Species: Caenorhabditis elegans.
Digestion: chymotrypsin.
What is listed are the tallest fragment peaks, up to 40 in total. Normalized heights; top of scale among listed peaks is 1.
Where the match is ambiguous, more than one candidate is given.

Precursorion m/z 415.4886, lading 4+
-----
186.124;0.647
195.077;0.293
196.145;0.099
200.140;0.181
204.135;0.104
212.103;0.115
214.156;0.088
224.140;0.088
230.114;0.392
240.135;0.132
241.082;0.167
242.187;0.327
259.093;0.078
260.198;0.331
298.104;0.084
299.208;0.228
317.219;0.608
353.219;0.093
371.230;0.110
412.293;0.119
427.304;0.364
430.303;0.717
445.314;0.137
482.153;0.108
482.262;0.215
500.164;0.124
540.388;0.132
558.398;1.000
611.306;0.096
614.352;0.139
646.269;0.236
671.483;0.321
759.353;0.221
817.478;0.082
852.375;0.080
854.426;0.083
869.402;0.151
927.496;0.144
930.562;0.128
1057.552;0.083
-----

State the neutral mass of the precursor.
A neutral mass of 1657.925 Da follows from (m/z − 1.00728) × 4.

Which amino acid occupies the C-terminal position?
Leucine or isoleucine, symbol L/I.

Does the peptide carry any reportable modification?
Negative.

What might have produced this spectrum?
TQLKEEGSDIKLGKL
Assignment confidence: 99%

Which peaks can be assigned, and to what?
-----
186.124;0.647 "internal GK"
195.077;0.293 "unknown"
196.145;0.099 "unknown"
200.140;0.181 "unknown"
204.135;0.104 "unknown"
212.103;0.115 "b2-H2O"
214.156;0.088 "unknown"
224.140;0.088 "unknown"
230.114;0.392 "b2"
240.135;0.132 "unknown"
241.082;0.167 "internal EE-H2O"
242.187;0.327 "y2-H2O"
259.093;0.078 "internal EE"
260.198;0.331 "y2"
298.104;0.084 "unknown"
299.208;0.228 "y3-H2O"
317.219;0.608 "y3"
353.219;0.093 "internal LKE-H2O"
371.230;0.110 "internal LKE"
412.293;0.119 "y4-H2O"
427.304;0.364 "internal KLGK"
430.303;0.717 "y4"
445.314;0.137 "unknown"
482.153;0.108 "unknown"
482.262;0.215 "unknown"
500.164;0.124 "unknown"
540.388;0.132 "unknown"
558.398;1.000 "y5"
611.306;0.096 "unknown"
614.352;0.139 "unknown"
646.269;0.236 "unknown"
671.483;0.321 "y6"
759.353;0.221 "unknown"
817.478;0.082 "unknown"
852.375;0.080 "unknown"
854.426;0.083 "unknown"
869.402;0.151 "unknown"
927.496;0.144 "unknown"
930.562;0.128 "y9"
1057.552;0.083 "unknown"
-----

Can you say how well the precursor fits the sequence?
The m/z calculates to 415.4885, so the error is +0.1 ppm.

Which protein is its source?
Protein disulfide-isomerase 2 (pdi-2, Q17770), residues 67 to 81.

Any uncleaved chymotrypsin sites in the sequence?
It contains 2, located after L3 and L12.

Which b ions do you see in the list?
b2.